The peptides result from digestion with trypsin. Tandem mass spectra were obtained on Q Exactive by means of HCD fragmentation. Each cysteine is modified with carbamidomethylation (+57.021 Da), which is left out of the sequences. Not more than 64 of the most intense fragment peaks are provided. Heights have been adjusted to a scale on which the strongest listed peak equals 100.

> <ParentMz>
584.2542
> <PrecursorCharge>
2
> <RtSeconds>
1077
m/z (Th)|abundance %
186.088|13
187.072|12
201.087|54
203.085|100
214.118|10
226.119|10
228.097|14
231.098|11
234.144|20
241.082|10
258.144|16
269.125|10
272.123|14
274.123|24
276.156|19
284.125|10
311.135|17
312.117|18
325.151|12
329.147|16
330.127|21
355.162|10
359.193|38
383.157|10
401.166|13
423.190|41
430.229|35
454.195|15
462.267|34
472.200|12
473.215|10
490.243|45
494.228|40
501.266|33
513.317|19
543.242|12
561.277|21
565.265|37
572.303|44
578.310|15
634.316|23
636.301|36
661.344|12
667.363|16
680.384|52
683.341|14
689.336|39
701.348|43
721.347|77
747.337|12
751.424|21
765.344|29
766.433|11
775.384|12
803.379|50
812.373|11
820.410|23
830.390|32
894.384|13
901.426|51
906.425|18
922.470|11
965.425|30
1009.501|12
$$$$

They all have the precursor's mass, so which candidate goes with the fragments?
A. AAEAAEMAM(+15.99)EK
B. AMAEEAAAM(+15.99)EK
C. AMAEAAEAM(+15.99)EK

B fits best.

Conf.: 99%
Ions assigned: 203.085 (b2), 214.118 (int(AAA)), 258.144 (y2-H2O), 272.123 (int(EAA)), 274.123 (b3), 276.156 (y2), 312.117 (int(AEE-H2O)), 330.127 (int(AEE)), 359.193 (y3-CH4SO), 401.166 (int(AEEA)), 423.190 (y3), 430.229 (y4-CH4SO), 494.228 (y4), 501.266 (y5-CH4SO), 565.265 (y5), 572.303 (y6-CH4SO), 636.301 (y6), 701.348 (y7-CH4SO), 747.337 (y7-H2O), 765.344 (y7), 830.390 (y8-CH4SO), 894.384 (y8), 901.426 (y9-CH4SO), 965.425 (y9)